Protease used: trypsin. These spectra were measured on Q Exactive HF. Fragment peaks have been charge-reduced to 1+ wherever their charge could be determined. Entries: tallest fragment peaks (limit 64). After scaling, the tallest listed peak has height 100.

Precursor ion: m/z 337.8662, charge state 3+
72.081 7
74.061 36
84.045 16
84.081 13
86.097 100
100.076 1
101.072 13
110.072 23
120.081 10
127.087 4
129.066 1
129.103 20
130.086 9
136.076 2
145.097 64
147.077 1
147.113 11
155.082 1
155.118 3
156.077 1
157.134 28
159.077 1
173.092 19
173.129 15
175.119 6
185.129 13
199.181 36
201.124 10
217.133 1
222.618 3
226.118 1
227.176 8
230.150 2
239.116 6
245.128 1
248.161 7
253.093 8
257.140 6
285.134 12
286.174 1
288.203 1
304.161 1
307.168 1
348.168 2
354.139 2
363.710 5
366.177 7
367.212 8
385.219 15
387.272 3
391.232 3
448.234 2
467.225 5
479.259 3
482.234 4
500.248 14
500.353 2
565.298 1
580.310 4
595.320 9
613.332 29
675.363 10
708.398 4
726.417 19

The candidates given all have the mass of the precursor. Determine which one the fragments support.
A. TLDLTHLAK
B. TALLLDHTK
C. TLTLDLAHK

Answer B: TALLLDHTK.

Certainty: very strong
Explained peaks:
86.10	immonium L/I
145.10	a2+
74.06	y1++
199.18	LL-CO internal
613.33	y5+
157.13	AL-CO internal
110.07	immonium H
129.10	y1-H2O+
726.42	y6+
173.09	b2+
385.22	y3+
500.25	y4+
185.13	AL internal
84.08	immonium K-NH3
147.11	y1+
595.32	y5-H2O+
130.09	y1-NH3+
227.18	LL internal
367.21	y3-H2O+
253.09	DH internal
366.18	LDH internal
248.16	y2+
239.12	HT internal
467.23	LDHT internal
363.71	y6++
708.40	y6-H2O+
482.23	y4-H2O+
479.26	LLDH internal
354.14	DHT internal
230.15	y2-H2O+
307.17	y5++
155.08	b2-H2O+
286.17	b3+